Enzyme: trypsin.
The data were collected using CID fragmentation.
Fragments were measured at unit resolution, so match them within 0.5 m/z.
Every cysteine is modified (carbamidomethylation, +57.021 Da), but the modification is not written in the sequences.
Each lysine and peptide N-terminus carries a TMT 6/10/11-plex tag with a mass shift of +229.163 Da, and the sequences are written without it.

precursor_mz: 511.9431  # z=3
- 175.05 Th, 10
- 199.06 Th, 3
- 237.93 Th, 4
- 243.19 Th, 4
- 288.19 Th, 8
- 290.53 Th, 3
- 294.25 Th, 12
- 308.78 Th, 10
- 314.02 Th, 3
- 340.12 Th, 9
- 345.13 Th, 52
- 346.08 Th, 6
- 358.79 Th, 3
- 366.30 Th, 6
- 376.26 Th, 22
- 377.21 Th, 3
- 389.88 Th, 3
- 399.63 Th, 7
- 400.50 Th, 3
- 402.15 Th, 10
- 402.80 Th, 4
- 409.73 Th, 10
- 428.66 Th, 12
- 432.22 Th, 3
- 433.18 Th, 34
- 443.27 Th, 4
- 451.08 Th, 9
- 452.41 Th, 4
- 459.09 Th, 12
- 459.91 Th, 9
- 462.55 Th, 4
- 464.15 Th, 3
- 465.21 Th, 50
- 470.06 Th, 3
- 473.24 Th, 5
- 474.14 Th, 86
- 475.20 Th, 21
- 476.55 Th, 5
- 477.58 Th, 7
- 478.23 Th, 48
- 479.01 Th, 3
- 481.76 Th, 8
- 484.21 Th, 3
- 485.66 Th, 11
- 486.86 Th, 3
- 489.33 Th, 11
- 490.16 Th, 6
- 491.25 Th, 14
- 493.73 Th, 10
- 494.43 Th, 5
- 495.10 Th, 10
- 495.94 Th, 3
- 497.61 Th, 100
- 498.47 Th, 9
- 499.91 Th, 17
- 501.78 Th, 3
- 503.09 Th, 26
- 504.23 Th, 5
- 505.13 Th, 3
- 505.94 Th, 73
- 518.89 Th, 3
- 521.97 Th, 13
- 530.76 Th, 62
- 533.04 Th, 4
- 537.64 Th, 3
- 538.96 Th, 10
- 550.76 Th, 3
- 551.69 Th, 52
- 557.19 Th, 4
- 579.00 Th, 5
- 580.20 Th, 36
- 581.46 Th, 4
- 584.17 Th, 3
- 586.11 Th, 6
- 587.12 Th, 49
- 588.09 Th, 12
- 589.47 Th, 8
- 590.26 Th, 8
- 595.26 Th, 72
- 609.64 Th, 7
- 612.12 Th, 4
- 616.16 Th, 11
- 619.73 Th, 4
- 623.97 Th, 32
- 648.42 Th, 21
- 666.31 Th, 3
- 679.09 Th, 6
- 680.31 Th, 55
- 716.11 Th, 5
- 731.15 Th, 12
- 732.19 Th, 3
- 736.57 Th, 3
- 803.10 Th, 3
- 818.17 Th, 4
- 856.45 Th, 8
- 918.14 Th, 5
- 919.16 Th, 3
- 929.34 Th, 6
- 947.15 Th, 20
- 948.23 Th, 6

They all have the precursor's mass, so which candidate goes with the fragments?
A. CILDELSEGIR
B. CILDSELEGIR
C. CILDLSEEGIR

CILDSELEGIR, listed as B. Matched b and y ion counts: 13 for A, 19 for B and 14 for C.

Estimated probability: 99%
Fragment annotation:
- 175.05: y1
- 294.25: y5 2+
- 345.13: y3
- 389.88: b1
- 402.15: y7 2+
- 409.73: b5 2+
- 465.21: b6-H2O 2+
- 474.14: y4 or b6 2+
- 503.09: b2
- 504.23: b2 isotope
- 505.94: precursor-H2O 3+
- 530.76: b7 2+
- 587.12: y5
- 595.26: b8 2+
- 616.16: b3
- 623.97: b9 2+
- 680.31: b10 2+
- 716.11: y6
- 731.15: b4
- 732.19: b4 isotope
- 803.10: y7
- 818.17: b5
- 918.14: y8
- 919.16: y8 isotope
- 947.15: b6
- 948.23: b6 isotope